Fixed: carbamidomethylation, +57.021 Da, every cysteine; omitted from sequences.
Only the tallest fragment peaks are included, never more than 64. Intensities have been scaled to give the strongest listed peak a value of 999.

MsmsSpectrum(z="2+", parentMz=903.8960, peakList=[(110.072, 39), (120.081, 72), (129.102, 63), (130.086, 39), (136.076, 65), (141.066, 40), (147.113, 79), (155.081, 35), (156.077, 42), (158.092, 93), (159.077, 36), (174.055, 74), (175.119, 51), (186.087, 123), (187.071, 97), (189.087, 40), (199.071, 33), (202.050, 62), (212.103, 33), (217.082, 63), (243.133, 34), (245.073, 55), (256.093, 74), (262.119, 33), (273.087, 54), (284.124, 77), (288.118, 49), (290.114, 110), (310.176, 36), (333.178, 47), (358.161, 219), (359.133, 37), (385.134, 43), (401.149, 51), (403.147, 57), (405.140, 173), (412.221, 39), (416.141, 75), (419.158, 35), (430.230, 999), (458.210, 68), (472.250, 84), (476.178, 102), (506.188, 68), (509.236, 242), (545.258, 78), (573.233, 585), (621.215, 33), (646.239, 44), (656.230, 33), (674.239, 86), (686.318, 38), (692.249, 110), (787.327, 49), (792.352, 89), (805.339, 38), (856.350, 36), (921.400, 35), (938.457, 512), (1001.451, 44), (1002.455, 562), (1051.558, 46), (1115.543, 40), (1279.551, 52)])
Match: DTGEW(+31.99)ALPGGM(+15.99)VDPGEK
ID confidence: 70%
Other contenders: DTGEW(+31.99)ALP(+15.99)GGMVDPGEK (20%)
Measured neutral mass: 1805.777 Da
Peak annotations for the first candidate: 129.10: y1-H2O, 130.09: y1-NH3, 147.11: y1, 189.09: a2, 199.07: b2-H2O, 212.10: int. PGG, 217.08: b2, 256.09: b3-H2O, 284.12: int. PGE, 288.12: int. TGE, 333.18: y3, 385.13: b4-H2O, 403.15: b4, 405.14: int. GEW(+31.99), 412.22: y4-H2O, 419.16: int. EW(+31.99)A, 430.23: y4, 458.21: int. PGGM(+15.99)V, 476.18: int. GEW(+31.99)A, 506.19: int. TGEW(+31.99), 545.26: y5, 573.23: int. PGGM(+15.99)VD, 621.22: b5, 674.24: b6-H2O, 692.25: b6, 787.33: b7-H2O, 805.34: b7, 938.46: y10-CH4SO, 1002.46: y10, 1115.54: y11

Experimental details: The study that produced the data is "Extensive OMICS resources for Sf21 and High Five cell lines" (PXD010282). The study's record names Spodoptera frugiperda and Trichoplusia ni. Conditions of this sample: strain: Sf21; material: cells; extract: tryptic peptides, high pH reversed-phase prefractionated; method: MaxQuant Andromeda peak list, HCD FTMS. The protease here was trypsin. Fragment m/z values are singly charged equivalents where a charge could be assigned, and as recorded otherwise.